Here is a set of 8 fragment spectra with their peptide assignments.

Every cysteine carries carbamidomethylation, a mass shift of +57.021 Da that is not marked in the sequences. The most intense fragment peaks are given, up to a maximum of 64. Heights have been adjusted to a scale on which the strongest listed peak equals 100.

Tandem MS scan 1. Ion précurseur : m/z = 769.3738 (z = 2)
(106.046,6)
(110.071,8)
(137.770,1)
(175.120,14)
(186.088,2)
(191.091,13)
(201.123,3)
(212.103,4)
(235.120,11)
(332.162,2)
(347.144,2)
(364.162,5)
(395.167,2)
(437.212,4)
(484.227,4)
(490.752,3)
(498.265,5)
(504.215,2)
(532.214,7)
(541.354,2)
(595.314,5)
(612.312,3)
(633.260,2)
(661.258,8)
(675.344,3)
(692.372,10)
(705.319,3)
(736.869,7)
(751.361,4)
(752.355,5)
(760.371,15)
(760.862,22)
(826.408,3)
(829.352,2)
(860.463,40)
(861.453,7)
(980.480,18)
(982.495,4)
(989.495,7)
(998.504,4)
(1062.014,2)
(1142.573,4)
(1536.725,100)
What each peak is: y1 +R = 175.120 | y4 +PPE = 498.265 | y5 +P = 595.314 | y6 +P = 692.372 | y8 +PA = 860.463 | y9 +E = 989.495 | y11++ +PH = 612.312 | b2 +QG = 186.088 | y6-NH3 = 675.344 | b5-NH3 = 532.214 | b6-NH3 = 661.258 | b8-NH3 = 829.352 | precursor-H2O++ = 760.371 | precursor-NH3++ = 760.862 | internal-PH = 235.120 | internal-EPH = 364.162 | imm. H = 110.071
Candidates:
  QGEPHEPAPPPPER, 99%
Formula: C67H100N20O22
Share of listed intensity explained: 44%
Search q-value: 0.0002
Protein's organism: Streptomyces rimosus
Order taken from the database: Q1-G2, P4-H5, P7-A8, P11-E13

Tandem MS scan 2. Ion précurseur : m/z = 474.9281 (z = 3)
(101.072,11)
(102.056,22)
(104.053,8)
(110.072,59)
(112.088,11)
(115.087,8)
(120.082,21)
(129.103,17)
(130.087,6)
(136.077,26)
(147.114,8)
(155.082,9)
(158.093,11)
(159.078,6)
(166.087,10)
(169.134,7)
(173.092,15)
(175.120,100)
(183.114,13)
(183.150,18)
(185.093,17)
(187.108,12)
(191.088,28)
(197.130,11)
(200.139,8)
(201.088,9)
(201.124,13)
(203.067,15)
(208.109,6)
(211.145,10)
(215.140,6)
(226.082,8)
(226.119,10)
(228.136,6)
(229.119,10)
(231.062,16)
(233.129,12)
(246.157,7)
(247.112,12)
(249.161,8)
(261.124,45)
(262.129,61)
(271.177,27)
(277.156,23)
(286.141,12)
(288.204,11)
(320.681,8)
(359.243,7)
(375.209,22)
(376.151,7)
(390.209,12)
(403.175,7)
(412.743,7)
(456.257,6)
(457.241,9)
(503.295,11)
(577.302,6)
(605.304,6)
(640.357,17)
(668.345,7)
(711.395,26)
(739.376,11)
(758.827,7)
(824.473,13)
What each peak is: y1 +R = 175.120 | y4 +AGS = 390.209 | y5 +L = 503.295 | y6 +H = 640.357 | y6++ = 320.681 | y7 +A = 711.395 | y8 +L = 824.473 | y8++ = 412.743 | b2 +EA = 201.088 | y1-NH3 = 158.093 | a1 = 102.056 | a2 = 173.092 | internal-LDG = 286.141 | imm. H = 110.072 | imm. R-NH3 = 112.088
Candidates:
  EALDGLLAHLAGSR, 99%
Formula: C61H103N19O20
Share of listed intensity explained: 34%
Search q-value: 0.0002
Protein's organism: Streptomyces rimosus
Order taken from the database: E1-A2, L3-L6, A11-S13

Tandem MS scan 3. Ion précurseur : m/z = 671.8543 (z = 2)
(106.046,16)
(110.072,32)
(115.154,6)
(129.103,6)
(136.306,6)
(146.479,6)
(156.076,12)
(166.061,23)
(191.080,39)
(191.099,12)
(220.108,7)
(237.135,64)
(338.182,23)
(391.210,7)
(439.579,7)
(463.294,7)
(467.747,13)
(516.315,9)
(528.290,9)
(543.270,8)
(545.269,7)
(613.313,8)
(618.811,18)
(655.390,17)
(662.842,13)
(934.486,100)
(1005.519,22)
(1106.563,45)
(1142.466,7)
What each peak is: y4 = 528.290 | y8 = 934.486 | y8++ = 467.747 | y9 +A = 1005.519 | y10 +T = 1106.563 | b2 +VH = 237.135 | b3 +T = 338.182 | y11-H2O++ = 613.313 | b4-H2O = 391.210 | precursor-H2O++ = 662.842 | imm. H = 110.072
Candidates:
  VHTAPAHTPQQR, 90%
Formula: C57H91N21O17
Share of listed intensity explained: 61%
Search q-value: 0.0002
Protein's organism: Streptomyces rimosus
Order taken from the database: V1-H2, P5-T8, P9-R12

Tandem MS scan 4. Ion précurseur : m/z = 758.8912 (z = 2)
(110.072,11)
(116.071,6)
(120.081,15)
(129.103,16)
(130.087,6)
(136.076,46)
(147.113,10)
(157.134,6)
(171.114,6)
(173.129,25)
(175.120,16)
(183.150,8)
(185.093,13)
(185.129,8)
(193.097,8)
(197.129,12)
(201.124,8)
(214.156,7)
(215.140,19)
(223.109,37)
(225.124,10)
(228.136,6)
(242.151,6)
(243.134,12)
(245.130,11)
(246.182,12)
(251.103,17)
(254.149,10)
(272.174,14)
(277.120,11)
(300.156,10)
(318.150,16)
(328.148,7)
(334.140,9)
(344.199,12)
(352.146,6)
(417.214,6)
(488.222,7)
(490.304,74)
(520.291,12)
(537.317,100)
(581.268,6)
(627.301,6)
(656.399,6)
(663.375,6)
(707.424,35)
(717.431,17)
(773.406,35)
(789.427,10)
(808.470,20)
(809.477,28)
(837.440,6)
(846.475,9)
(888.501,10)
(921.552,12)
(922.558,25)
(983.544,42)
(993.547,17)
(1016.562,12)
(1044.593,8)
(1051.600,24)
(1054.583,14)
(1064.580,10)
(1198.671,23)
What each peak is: y1 +K = 147.113 | y2 +V = 246.182 | y4 +PF = 490.304 | y7 +GAV = 717.431 | y8 +E = 846.475 | y9 +F = 993.547 | y10 +A = 1064.580 | b2 +SY = 251.103 | y1-H2O = 129.103 | y1-NH3 = 130.087 | b3-H2O = 334.140 | a2 = 223.109 | internal-GAV = 228.136 | internal-VPF = 344.199 | imm. F = 120.081 | imm. Y = 136.076
Candidates:
  SYTTAFEGAVPFVK, 99%
Formula: C72H105N15O21
Share of listed intensity explained: 30%
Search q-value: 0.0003
Protein's organism: Streptomyces rimosus
Order taken from the database: S1-Y2, G8-V10, P11-F12

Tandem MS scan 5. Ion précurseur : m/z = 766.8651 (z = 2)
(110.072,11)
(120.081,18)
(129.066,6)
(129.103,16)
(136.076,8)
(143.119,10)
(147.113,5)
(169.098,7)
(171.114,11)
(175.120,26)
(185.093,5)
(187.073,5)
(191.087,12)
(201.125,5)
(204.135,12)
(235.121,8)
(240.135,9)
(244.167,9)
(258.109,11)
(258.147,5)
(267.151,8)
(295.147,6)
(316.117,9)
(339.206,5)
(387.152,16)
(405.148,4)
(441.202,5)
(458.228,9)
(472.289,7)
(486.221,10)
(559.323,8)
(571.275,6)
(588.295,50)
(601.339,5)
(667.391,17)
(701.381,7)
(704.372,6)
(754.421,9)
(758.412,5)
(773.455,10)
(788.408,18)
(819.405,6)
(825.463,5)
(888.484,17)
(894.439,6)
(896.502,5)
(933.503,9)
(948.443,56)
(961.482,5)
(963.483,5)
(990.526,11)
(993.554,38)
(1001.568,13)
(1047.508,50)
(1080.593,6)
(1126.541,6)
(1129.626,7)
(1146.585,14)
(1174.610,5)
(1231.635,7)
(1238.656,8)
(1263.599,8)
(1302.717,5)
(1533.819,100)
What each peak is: y1 +R = 175.120 | y5 = 588.295 | y6 +I = 701.381 | y7 +S = 788.408 | y8 +C = 948.443 | y9 +V = 1047.508 | y10 +V = 1146.585 | b2 +AG = 129.066 | b3 +E = 258.109 | b4 +E = 387.152 | b5 +V = 486.221 | a5 = 458.228 | internal-GEE = 316.117
Candidates:
  AGEEVVCSIPMANR, 99%
Formula: C62H105N19O22S2
Share of listed intensity explained: 35%
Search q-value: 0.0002
Protein's organism: Streptomyces rimosus
Order taken from the database: A1-G2, P10-N13

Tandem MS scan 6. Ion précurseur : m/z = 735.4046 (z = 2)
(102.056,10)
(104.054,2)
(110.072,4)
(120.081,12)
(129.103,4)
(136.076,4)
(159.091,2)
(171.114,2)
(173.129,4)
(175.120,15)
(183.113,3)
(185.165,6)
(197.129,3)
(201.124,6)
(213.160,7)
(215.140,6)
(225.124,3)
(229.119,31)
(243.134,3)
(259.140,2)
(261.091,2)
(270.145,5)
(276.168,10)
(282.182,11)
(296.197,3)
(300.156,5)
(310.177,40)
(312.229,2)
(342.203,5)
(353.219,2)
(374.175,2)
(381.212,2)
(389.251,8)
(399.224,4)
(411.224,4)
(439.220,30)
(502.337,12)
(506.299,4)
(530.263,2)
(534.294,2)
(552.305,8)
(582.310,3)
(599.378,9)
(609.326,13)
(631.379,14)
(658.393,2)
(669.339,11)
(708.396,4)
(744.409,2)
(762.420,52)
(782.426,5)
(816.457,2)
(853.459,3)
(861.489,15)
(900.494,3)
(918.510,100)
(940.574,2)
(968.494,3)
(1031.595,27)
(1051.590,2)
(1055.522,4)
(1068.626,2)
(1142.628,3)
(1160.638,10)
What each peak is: y1 +R = 175.120 | y2 +T = 276.168 | y3 +L = 389.251 | y4 +L = 502.337 | y5 +E = 631.379 | y6 +M = 762.420 | y7 +V = 861.489 | y8 +G = 918.510 | y9 +L = 1031.595 | y10 +E = 1160.638 | b3 +(pyro)-QVV = 310.177 | b4 +E = 439.220 | b5 +L = 552.305 | b6 +G = 609.326 | b7 +V = 708.396 | y2-NH3 = 259.140 | y6-H2O = 744.409 | y8-H2O = 900.494 | y10-H2O = 1142.628 | b5-H2O = 534.294 | a2 = 183.113 | a3 = 282.182 | a4 = 411.224 | internal-LG = 171.114 | internal-LT-H2O = 197.129 | internal-VE-CO = 201.124 | internal-LT = 215.140 | internal-EL-H2O = 225.124 | internal-VE = 229.119 | internal-EL = 243.134 | internal-ME = 261.091 | internal-ELG = 300.156 | internal-VEL = 342.203 | internal-MEL = 374.175 | internal-VELG = 399.224 | imm. E = 102.056 | imm. M = 104.054
Candidates:
  (pyro)-QVVELGVMELLTR, 99%
Formula: C65H112N16O20S
Share of listed intensity explained: 81%
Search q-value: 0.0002
Protein's organism: Streptomyces rimosus
Order taken from the database: Q1-V3

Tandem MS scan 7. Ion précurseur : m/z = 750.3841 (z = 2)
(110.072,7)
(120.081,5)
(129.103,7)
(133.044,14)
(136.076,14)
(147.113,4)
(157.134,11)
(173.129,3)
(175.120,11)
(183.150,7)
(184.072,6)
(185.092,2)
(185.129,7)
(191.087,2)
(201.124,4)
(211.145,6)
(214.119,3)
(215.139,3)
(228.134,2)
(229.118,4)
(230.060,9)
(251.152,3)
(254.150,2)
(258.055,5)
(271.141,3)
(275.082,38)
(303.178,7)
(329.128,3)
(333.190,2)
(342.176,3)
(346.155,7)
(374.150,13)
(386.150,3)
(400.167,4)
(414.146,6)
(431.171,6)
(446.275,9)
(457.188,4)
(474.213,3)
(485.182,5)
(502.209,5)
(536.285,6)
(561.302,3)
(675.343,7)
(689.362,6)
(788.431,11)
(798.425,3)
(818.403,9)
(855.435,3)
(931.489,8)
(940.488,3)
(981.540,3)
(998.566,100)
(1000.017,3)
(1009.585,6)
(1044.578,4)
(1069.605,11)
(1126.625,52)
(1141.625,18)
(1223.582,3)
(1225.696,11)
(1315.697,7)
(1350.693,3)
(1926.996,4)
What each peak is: y1 +R = 175.120 | y3 +TG = 333.190 | y4 +L = 446.275 | y5 +D = 561.302 | y6 +N = 675.343 | y7 +I = 788.431 | y9 +PI = 998.566 | y10 +A = 1069.605 | y11 +G = 1126.625 | y12 +V = 1225.696 | b2 +CN = 275.082 | b3 +V = 374.150 | b4 +G = 431.171 | b5 +A = 502.209 | y9-NH3 = 981.540 | b2-NH3 = 258.055 | b4-NH3 = 414.146 | b5-NH3 = 485.182 | a1 = 133.044 | a3 = 346.155 | a5 = 474.213 | internal-PI-CO = 183.150 | internal-DL-CO = 201.124 | internal-PI = 211.145 | internal-NV = 214.119 | internal-LT = 215.139 | internal-IN = 228.134 | internal-DL = 229.118 | internal-NVG = 271.141 | internal-NVGA = 342.176
Candidates:
  CNVGAPIINDLTGR, 99%
Formula: C62H106N20O21S
Share of listed intensity explained: 65%
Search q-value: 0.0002
Protein's organism: Streptomyces rimosus
Order taken from the database: C1-N2, P6-I7, T12-G13

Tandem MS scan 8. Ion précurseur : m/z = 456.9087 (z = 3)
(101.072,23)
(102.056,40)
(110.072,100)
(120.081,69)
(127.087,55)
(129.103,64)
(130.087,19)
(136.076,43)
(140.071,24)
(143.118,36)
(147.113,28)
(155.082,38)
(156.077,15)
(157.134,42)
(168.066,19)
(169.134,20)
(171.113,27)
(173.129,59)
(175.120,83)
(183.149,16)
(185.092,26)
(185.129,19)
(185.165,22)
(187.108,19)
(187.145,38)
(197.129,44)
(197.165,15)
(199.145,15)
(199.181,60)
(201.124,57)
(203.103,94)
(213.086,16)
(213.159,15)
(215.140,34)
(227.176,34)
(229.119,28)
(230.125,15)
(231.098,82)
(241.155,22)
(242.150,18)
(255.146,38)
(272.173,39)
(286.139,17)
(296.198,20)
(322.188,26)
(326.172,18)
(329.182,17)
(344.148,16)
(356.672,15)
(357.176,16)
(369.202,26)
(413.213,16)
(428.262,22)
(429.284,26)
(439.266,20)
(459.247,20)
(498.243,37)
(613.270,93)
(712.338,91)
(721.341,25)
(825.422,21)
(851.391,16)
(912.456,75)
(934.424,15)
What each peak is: y1 +R = 175.120 | y3 +HG = 369.202 | y4 +E = 498.243 | y5 +D = 613.270 | y6 +V = 712.338 | y6++ = 356.672 | y7 +L = 825.422 | y7++ = 413.213 | y8 +S = 912.456 | b2 +TE = 231.098 | b2-H2O = 213.086 | b3-H2O = 326.172 | a2 = 203.103 | internal-VDE = 344.148 | imm. E = 102.056 | imm. H = 110.072
Candidates:
  TELLSLVDEHGR, 99%
Formula: C58H97N17O21
Share of listed intensity explained: 37%
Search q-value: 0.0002
Protein's organism: Streptomyces rimosus
Order taken from the database: T1-E2, H10-G11

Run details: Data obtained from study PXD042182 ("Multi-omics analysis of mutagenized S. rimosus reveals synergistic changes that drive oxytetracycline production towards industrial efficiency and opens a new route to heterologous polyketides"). Sampled organism(s): Streptomyces rimosus subsp. rimosus. Proteins were subjected to digestion with trypsin. Instrument for these spectra: Q Exactive HF. Where isotope peaks gave a fragment's charge, it was converted to its singly charged m/z.